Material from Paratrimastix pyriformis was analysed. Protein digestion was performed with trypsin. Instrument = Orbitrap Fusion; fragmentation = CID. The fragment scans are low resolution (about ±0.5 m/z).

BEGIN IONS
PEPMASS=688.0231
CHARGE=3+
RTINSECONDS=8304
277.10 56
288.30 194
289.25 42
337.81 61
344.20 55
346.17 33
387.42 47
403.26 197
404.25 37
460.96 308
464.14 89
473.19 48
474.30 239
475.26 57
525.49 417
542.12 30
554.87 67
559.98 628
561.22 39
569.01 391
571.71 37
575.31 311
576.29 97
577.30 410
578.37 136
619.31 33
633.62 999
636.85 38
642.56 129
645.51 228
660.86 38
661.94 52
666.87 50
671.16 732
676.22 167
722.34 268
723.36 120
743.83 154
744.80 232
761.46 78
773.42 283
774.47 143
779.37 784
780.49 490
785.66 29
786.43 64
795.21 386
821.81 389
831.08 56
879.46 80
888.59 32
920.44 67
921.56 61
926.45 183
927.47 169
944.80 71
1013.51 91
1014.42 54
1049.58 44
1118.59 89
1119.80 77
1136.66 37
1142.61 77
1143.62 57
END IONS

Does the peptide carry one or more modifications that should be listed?
Yes, report a TMT 6/10/11-plex tag on the N-terminus and oxidation on M6.

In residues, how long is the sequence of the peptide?
Its length is 16 residues.

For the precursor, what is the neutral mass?
Result 2061.047 Da; calc: (m/z − 1.00728) × 3.

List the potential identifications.
[+229.1629]-AYLPVM[+15.9949]ESFGFTADLR
Match confidence: 99%
Not ruled out: -

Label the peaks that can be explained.
288.30 (y2 or y5 2+), 403.26 (y3), 404.25 (y3 13C), 460.96 (b6 2+), 464.14 (b2 or y8 2+), 474.30 (y4), 475.26 (y4 13C), 525.49 (b7 2+), 559.98 (b8-H2O 2+), 569.01 (b8 2+), 571.71 (y10 2+), 575.31 (y5), 576.29 (y5 13C), 577.30 (b3), 578.37 (b3 13C), 642.56 (b9 2+), 645.51 (y11 2+), 661.94 (b10-H2O 2+), 671.16 (b10 2+), 722.34 (y6), 723.36 (y6 13C), 743.83 (y13 2+), 744.80 (b11 2+), 761.46 (y7-H2O), 773.42 (b5), 774.47 (b5 13C), 779.37 (y7), 780.49 (y7 13C), 795.21 (b12 2+), 920.44 (b6), 926.45 (y8), 1013.51 (y9), 1014.42 (y9 13C), 1049.58 (b7), 1118.59 (b8-H2O), 1136.66 (b8), 1142.61 (y10), 1143.62 (y10 13C)